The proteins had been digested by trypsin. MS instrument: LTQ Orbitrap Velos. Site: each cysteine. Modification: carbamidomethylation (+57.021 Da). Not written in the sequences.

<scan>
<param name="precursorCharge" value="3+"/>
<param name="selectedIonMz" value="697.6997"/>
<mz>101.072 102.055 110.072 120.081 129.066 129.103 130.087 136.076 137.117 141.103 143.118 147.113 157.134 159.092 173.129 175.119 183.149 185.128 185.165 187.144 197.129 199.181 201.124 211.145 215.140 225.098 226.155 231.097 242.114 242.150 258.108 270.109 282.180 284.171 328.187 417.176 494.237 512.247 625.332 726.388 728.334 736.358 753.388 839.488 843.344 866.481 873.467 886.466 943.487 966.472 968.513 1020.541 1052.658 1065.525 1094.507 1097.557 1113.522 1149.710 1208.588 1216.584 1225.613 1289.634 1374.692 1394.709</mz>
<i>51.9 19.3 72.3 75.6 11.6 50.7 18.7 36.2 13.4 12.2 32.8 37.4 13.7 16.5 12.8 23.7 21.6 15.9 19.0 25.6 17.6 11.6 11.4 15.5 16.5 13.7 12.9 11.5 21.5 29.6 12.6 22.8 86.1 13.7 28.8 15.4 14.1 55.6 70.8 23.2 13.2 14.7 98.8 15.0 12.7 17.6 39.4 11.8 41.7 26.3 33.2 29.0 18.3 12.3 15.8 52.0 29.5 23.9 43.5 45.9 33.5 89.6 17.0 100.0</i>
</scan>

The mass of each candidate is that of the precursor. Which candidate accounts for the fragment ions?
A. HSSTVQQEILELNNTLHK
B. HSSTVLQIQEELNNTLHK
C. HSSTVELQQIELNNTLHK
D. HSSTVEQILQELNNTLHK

B, sequence HSSTVLQIQEELNNTLHK. Series b and y, matched ions: 7 for A, 11 for B, 7 for C and 7 for D.

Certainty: 99%
Marked peaks: 147.113 = y1+, 284.171 = y2+, 726.388 = y6+, 968.513 = y8+, 1097.557 = y9+, 1225.613 = y10+, 225.098 = b2+, 512.247 = b5+, 625.332 = b6+, 753.388 = b7+, 866.481 = b8+, 129.103 = y1-H2O+, 130.087 = y1-NH3+, 1208.588 = y10-NH3+, 494.237 = b5-H2O+, 736.358 = b7-NH3+, 101.072 = immonium Q, 102.055 = immonium E, 110.072 = immonium H